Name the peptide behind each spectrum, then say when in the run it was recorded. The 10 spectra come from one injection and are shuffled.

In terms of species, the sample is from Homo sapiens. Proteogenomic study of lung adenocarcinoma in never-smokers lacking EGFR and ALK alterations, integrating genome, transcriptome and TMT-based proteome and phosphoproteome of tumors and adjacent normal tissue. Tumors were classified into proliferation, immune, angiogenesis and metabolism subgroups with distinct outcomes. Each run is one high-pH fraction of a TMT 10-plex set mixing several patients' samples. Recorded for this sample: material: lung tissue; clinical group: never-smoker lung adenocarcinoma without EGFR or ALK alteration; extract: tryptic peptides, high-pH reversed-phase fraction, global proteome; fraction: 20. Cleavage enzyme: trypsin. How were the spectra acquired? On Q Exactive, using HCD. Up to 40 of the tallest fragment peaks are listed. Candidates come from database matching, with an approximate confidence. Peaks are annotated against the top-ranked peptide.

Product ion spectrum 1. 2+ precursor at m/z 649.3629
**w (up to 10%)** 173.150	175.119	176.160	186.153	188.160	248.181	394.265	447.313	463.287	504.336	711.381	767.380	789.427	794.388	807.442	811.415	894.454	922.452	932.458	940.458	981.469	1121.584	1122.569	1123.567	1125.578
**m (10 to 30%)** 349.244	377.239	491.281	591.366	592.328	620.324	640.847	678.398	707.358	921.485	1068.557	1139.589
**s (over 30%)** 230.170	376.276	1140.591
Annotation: 376.276 is y1, 504.336 is y2, 591.366 is y3, 678.398 is y4, 807.442 is y5, 921.485 is y6, 377.239 is b1, 491.281 is b2, 620.324 is b3, 707.358 is b4, 794.388 is b5, 922.452 is b6, 789.427 is y5-H2O, 349.244 is a1, 463.287 is a2, 592.328 is a3, 894.454 is a6, 640.847 is prec-NH3²⁺, 230.170 is intact tag
ID: (tmt)-FNESSQK(tmt), probability 99%
Eluted at 98.3 min

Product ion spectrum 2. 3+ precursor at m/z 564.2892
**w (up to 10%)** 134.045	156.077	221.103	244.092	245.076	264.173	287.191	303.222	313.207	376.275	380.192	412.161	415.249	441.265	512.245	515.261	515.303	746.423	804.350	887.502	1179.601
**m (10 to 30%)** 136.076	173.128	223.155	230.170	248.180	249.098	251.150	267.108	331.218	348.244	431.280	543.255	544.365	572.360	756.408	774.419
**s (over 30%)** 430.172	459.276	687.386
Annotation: 134.045 is y1, 512.245 is y4, 804.350 is y6, 331.218 is b1, 459.276 is b2, 572.360 is b3, 687.386 is b4, 774.419 is b5, 887.502 is b6, 1179.601 is b8, 244.092 is y2-H2O, 245.076 is y2-NH3, 441.265 is b2-H2O, 756.408 is b5-H2O, 303.222 is a1, 431.280 is a2, 544.365 is a3, 746.423 is a5, 223.155 is internal HI-CO, 249.098 is internal EH-H2O, 251.150 is internal HI, 267.108 is internal EH, 380.192 is internal EHI, 412.161 is internal YEH-H2O, 430.172 is internal YEH, 543.255 is internal LYEH, 136.076 is imm(Y), 230.170 is intact tag
ID: (tmt)-TQIDSLYEHIQD, probability 99%
Eluted at 147.7 min

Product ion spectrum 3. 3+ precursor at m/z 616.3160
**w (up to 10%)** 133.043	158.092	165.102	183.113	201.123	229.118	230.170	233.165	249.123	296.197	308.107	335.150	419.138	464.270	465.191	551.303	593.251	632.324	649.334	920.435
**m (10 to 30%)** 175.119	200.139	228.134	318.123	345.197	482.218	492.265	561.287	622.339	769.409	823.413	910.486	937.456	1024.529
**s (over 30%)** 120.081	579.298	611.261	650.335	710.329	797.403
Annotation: 175.119 is y1, 335.150 is y2, 482.218 is y3, 611.261 is y4, 710.329 is y5, 823.413 is y6, 937.456 is y7, 345.197 is b1, 492.265 is b2, 579.298 is b3, 650.335 is b4, 797.403 is b5, 910.486 is b6, 1024.529 is b7, 158.092 is y1-NH3, 318.123 is y2-NH3, 465.191 is y3-NH3, 593.251 is y4-H2O, 920.435 is y7-NH3, 561.287 is b3-H2O, 632.324 is b4-H2O, 464.270 is a2, 551.303 is a3, 622.339 is a4, 769.409 is a5, 200.139 is internal IN-CO, 201.123 is internal VE-CO, 228.134 is internal IN, 229.118 is internal VE, 308.107 is internal FC(cam), 120.081 is imm(F), 133.043 is imm(C(cam)), 230.170 is intact tag
ID: (tmt)-DFSAFINLVEFC(cam)R, probability 99%
Eluted at 180.3 min

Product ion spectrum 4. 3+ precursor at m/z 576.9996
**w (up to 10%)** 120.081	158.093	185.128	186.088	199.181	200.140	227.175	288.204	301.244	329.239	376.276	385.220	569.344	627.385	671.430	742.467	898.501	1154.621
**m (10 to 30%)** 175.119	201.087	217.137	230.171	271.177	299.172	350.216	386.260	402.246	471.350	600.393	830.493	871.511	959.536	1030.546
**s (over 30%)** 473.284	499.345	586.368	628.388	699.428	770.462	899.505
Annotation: 175.119 is y1, 288.204 is y2, 402.246 is y3, 473.284 is y4, 586.368 is y5, 830.493 is y7, 959.536 is y8, 329.239 is b1, 386.260 is b2, 499.345 is b3, 628.388 is b4, 699.428 is b5, 770.462 is b6, 899.505 is b7, 1030.546 is b8, 158.093 is y1-NH3, 271.177 is y2-NH3, 385.220 is y3-NH3, 569.344 is y5-NH3, 301.244 is a1, 471.350 is a3, 600.393 is a4, 671.430 is a5, 742.467 is a6, 871.511 is a7, 185.128 is internal LA, 186.088 is internal AN, 199.181 is internal LL-CO, 201.087 is internal EA, 227.175 is internal LL, 299.172 is internal LAN, 230.171 is intact tag
ID: (tmt)-VGIEAAEMLLANLR, probability 99%
Eluted at 180.6 min

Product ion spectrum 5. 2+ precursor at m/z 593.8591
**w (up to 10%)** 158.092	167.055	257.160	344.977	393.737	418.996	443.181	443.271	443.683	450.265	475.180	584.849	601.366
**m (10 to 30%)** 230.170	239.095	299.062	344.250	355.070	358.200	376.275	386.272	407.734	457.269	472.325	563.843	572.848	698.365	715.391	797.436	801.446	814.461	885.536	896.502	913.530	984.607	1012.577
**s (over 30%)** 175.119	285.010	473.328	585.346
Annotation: 175.119 is y1, 472.325 is y4, 601.366 is y5, 801.446 is y7, 386.272 is b1, 715.391 is b4, 358.200 is b4²⁺, 814.461 is b5, 407.734 is b5²⁺, 913.530 is b6, 457.269 is b6²⁺, 158.092 is y1-NH3, 257.160 is y2-NH3, 698.365 is b4-NH3, 797.436 is b5-NH3, 896.502 is b6-NH3, 885.536 is a6, 584.849 is prec-H2O²⁺, 585.346 is prec-NH3²⁺, 230.170 is intact tag
ID: (tmt)-RAEEVVVR, probability 98%
Eluted at 79.9 min

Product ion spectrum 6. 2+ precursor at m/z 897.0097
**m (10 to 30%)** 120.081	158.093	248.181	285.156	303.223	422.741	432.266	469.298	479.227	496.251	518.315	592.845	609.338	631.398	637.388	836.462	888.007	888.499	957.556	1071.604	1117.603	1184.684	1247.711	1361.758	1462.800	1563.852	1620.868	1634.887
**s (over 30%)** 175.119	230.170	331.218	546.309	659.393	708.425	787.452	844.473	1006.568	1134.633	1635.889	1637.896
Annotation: 175.119 is y1, 496.251 is y4, 609.338 is y5, 836.462 is y7, 1006.568 is y9, 1134.633 is y10, 1247.711 is y11, 1361.758 is y12, 1462.800 is y13, 331.218 is b1, 432.266 is b2, 546.309 is b3, 659.393 is b4, 787.452 is b5, 844.473 is b6, 957.556 is b7, 1071.604 is b8, 1184.684 is b9, 158.093 is y1-NH3, 479.227 is y4-NH3, 1117.603 is y10-NH3, 303.223 is a1, 518.315 is a3, 631.398 is a4, 888.007 is prec-H2O²⁺, 888.499 is prec-NH3²⁺, 285.156 is internal GIN, 120.081 is imm(F), 230.170 is intact tag
ID: (tmt)-TTNIQGINLLFSSR, probability 99%
Eluted at 164.3 min

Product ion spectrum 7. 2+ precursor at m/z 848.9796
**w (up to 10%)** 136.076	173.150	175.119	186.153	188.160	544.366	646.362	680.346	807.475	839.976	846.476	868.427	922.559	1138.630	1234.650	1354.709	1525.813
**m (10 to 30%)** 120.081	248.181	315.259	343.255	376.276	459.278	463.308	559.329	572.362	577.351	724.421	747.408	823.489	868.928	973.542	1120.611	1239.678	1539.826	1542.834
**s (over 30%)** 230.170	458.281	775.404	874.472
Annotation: 376.276 is y1, 463.308 is y2, 577.351 is y3, 724.421 is y4, 823.489 is y5, 922.559 is y6, 1138.630 is y8, 1239.678 is y9, 1354.709 is y10, 343.255 is b1, 458.281 is b2, 559.329 is b3, 646.362 is b4, 775.404 is b5, 874.472 is b6, 973.542 is b7, 1120.611 is b8, 1234.650 is b9, 315.259 is a1, 747.408 is a5, 846.476 is a6, 839.976 is prec-H2O²⁺, 120.081 is imm(F), 230.170 is intact tag
ID: (tmt)-LDTSEVVFNSK(tmt), probability 99%
Eluted at 149.1 min

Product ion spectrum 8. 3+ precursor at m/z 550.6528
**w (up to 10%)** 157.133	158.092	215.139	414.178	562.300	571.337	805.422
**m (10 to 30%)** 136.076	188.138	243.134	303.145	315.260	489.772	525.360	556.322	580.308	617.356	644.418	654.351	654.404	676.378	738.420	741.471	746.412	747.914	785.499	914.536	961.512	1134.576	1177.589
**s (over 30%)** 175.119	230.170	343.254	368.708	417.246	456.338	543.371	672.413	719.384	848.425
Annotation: 175.119 is y1, 417.246 is y3, 368.708 is y5²⁺, 489.772 is y7²⁺, 654.351 is y10²⁺, 343.254 is b1, 456.338 is b2, 543.371 is b3, 672.413 is b4, 785.499 is b5, 914.536 is b6, 617.356 is b8²⁺, 738.420 is b10²⁺, 158.092 is y1-NH3, 556.322 is y4-NH3, 719.384 is y5-NH3, 848.425 is y6-NH3, 961.512 is y7-NH3, 1177.589 is y9-NH3, 525.360 is b3-H2O, 654.404 is b4-H2O, 315.260 is a1, 644.418 is a4, 215.139 is internal EI-CO, 243.134 is internal EI, 562.300 is internal IEYR, 136.076 is imm(Y), 230.170 is intact tag
ID: (tmt)-LISEIEYRLER, probability 99%
Eluted at 156.4 min

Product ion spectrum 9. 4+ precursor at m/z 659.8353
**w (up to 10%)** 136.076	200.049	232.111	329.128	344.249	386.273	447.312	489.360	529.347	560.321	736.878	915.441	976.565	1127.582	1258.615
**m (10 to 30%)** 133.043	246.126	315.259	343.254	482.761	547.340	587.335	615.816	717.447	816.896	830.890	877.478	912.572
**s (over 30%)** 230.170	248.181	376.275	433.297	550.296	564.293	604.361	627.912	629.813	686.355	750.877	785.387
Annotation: 376.275 is y1, 433.297 is y2, 547.340 is y3, 604.361 is y4, 717.447 is y5, 877.478 is y6, 386.273 is b1, 482.761 is b7²⁺, 1127.582 is b8, 564.293 is b8²⁺, 1258.615 is b9, 629.813 is b9²⁺, 686.355 is b10²⁺, 750.877 is b11²⁺, 830.890 is b12²⁺, 587.335 is y4-NH3, 133.043 is imm(C(cam)), 136.076 is imm(Y), 230.170 is intact tag
ID: (tmt)-RPHETGGYMLEC(cam)VC(cam)LGNGK(tmt), probability 99%
Eluted at 124.3 min

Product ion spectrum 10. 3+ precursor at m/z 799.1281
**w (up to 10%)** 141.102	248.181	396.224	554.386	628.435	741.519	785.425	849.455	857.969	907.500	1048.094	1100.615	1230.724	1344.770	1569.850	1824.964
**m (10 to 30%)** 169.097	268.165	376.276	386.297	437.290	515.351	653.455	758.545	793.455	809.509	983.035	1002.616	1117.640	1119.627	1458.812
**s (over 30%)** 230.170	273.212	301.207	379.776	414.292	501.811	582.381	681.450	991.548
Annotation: 376.276 is y1, 758.545 is y4, 379.776 is y4²⁺, 437.290 is y5²⁺, 1002.616 is y6, 501.811 is y6²⁺, 1117.640 is y7, 1230.724 is y8, 1344.770 is y9, 1458.812 is y10, 857.969 is y12²⁺, 907.500 is y13²⁺, 991.548 is y15²⁺, 1048.094 is y16²⁺, 301.207 is b1, 414.292 is b2, 582.381 is b4, 681.450 is b5, 809.509 is b6, 515.351 is y2-NH3, 628.435 is y3-NH3, 741.519 is y4-NH3, 1100.615 is y7-NH3, 1569.850 is y11-NH3, 785.425 is y11-NH3²⁺, 849.455 is y12-NH3²⁺, 983.035 is y15-NH3²⁺, 273.212 is a1, 386.297 is a2, 554.386 is a4, 653.455 is a5, 793.455 is prec-NH3³⁺, 141.102 is internal PA-CO, 169.097 is internal PA, 268.165 is internal PAV, 396.224 is internal PAVQ, 230.170 is intact tag
ID: (tmt)-ALPAVQQNNLDEDLIRK(tmt), probability 99%
Eluted at 145.5 min